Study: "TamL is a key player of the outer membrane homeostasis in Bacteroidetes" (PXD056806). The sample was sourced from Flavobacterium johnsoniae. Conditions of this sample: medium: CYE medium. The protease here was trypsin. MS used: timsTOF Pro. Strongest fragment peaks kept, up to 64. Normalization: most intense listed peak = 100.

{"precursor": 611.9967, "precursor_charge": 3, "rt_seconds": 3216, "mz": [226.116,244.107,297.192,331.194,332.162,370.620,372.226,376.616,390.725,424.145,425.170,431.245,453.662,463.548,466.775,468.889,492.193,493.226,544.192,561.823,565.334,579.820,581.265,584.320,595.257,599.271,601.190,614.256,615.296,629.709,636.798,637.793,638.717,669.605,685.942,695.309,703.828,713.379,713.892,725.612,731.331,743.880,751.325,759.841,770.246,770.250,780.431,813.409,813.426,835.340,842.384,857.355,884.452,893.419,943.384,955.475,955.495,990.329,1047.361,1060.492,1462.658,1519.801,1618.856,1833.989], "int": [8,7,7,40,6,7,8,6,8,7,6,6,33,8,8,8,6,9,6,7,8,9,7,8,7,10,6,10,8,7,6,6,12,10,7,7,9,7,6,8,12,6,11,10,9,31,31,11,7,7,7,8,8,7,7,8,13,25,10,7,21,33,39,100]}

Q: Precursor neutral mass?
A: Mass (neutral) 1832.968 Da, computed as (m/z − 1.00728) × 3.

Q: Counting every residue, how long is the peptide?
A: 18 residues long.

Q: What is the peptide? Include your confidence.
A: {"SKVGTIGHVAATSFFPSK": 0.99}

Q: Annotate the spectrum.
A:
297.19 → b3-18
331.19 → y3
332.16 → internal-FPS
372.23 → b4
390.73 → b8(2+)
431.25 → b9-18(2+)
466.78 → b10-18(2+)
561.82 → b12(2+)
743.88 → b15-17(2+)
780.43 → b8
813.41 → y7
884.45 → y8
955.50 → y9
1519.80 → y15
1618.86 → y16
1833.99 → p

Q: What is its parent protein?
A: dTDP-4-amino-4,6-dideoxygalactose transaminase (SAMN05444388_101182, A0A1M5FZG8), residues 175 to 192.

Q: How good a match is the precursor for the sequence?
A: We calculate m/z 612.0001, so the error is -5.6 ppm.